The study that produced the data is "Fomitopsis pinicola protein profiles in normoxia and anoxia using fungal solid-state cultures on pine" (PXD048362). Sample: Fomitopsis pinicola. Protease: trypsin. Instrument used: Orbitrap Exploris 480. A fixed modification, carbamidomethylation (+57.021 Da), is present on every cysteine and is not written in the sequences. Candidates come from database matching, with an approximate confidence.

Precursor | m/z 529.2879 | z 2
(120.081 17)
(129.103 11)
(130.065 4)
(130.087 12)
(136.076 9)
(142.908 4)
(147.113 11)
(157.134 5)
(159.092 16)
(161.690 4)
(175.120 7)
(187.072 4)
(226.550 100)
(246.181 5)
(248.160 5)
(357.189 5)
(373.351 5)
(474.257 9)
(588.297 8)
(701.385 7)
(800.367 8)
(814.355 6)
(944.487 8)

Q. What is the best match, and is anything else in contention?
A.
* LGWLNPETK (0.99)

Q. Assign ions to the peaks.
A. y1-H2O 129.10 | y1-NH3 130.09 | y1 147.11 | imm(W) 159.09 | y2 248.16 | b3 357.19 | y4 474.26 | y5 588.30 | y6 701.39 | y8 944.49

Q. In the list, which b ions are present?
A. b3.

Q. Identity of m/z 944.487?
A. m/z 944.487: y8, the last 8 residues (GWLNPETK), charge 1+.